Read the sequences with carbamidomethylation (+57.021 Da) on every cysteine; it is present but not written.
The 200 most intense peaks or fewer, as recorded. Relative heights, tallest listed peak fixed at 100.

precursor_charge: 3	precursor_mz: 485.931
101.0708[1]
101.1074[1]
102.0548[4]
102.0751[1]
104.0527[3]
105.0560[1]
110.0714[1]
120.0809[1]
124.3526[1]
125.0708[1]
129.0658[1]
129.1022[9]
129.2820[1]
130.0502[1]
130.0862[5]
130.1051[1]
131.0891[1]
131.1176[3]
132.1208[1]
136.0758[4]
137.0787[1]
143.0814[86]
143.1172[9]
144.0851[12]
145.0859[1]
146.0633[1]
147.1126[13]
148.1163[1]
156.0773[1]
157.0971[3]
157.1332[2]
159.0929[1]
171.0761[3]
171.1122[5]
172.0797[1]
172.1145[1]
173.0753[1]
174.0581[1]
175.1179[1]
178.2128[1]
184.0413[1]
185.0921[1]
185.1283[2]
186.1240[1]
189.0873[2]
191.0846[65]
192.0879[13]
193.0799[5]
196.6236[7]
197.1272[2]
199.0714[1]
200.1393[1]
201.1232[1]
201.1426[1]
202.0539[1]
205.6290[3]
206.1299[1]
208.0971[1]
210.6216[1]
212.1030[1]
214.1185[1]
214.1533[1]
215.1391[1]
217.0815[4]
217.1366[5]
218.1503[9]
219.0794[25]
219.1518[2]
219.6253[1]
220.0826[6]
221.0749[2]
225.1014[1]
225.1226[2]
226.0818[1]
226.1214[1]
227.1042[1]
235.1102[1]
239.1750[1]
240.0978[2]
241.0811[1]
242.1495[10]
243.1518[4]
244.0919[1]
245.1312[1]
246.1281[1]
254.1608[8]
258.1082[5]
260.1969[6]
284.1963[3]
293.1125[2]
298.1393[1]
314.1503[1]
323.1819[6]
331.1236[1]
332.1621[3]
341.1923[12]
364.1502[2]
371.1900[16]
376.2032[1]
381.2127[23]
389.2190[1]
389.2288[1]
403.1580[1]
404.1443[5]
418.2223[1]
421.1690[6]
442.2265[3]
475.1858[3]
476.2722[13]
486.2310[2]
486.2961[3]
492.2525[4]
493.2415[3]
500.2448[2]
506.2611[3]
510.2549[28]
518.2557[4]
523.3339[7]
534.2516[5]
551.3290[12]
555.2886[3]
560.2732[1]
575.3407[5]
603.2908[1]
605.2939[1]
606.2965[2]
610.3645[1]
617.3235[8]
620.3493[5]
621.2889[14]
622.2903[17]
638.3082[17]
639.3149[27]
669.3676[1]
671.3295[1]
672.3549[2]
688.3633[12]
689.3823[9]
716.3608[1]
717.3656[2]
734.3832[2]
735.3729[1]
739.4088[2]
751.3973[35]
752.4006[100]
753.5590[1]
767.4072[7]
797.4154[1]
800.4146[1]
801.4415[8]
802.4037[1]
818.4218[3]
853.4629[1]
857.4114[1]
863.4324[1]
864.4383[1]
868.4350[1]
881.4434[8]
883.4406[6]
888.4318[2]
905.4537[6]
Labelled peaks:
y1+ +K	147.1126
y2+ +L	260.1969
y4+ +SE	476.2722
y5+ +V	575.3407
y6+ +N	689.3823
y7+ +E	818.4218
y8+ +S	905.4537
b2+ +RP	254.1608
b3+ +S	341.1923
b4++ +P	219.6253
b5+ +L	551.3290
b7+ +SE	767.4072
b8+ +N	881.4434
y1-H2O+	129.1022
y1-NH3+	130.0862
y6-NH3+	672.3549
y7-H2O+	800.4146
y8-NH3+	888.4318
b3-H2O+	323.1819
b4-H2O++	210.6216
b6-H2O+	620.3493
b8-H2O+	863.4324
a5+	523.3339
a7+	739.4088
imm(K)	101.1074
imm(E)	102.0548
y1-NH3+ 13C	131.0891
y1+ 13C	148.1163
b8-H2O+ 13C	864.4383
Call: RPSPLSENVSELK 99%
Formula: C62H106N18O22 | Matched intensity: 17% | Backbone bonds with an ion: 10 of 12

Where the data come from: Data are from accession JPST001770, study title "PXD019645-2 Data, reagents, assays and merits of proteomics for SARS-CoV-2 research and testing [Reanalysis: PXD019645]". Proteins were cut into peptides with trypsin. Instrument = Orbitrap Fusion Lumos.